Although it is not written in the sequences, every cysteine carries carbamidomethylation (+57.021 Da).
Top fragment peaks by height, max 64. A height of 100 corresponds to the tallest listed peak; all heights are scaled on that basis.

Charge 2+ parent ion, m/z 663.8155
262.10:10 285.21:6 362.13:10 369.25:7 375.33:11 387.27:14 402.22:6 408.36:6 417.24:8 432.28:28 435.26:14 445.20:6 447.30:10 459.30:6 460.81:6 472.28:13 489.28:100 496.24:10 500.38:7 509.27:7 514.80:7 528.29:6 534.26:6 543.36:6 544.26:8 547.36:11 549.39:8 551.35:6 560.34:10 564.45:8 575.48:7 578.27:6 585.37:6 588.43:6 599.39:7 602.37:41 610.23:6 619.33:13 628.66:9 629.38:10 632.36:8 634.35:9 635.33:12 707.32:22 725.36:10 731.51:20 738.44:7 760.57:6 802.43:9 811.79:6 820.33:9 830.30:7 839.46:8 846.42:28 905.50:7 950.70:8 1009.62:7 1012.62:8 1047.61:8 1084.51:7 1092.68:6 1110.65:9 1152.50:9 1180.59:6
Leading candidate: ESTYDEIGGLSR
ID confidence: confident
Close rivals: none close
Modified residues: none | Theoretical neutral mass: 1325.6099 Da | Error: +4.9 ppm | Cleavages seen: 11 of 11 | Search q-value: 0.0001 | From protein: 19S proteasome regulatory subunit (CGC20_27745, A0A3Q8IJS0) | Observed mass: 1325.616 Da | Residues the ladder does not order: none
Fragment assignments:
mz,ion
262.10,y2
375.33,y3
432.28,y4
472.28,y5-NH3
489.28,y5
496.24,y9-H2O 2+
578.27,b5-H2O
585.37,y6-NH3
599.39,y11 2+
602.37,y6
707.32,b6-H2O
725.36,b6
731.51,y7
820.33,b7-H2O
846.42,y8
1009.62,y9
1092.68,y10-H2O
1110.65,y10
1152.50,b11
1180.59,y11-NH3

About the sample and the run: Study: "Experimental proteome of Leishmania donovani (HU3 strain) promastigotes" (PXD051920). The sample comes from Leishmania donovani. Sample conditions: strain: HU3; material: promastigote cells; time: mid-logarithmic growth phase; medium: RPMI with 10% fetal bovine serum and hemin. Protein digestion was performed with trypsin. The measurements were made on LTQ Orbitrap Velos. Expect fragment mass errors of up to 0.5 m/z.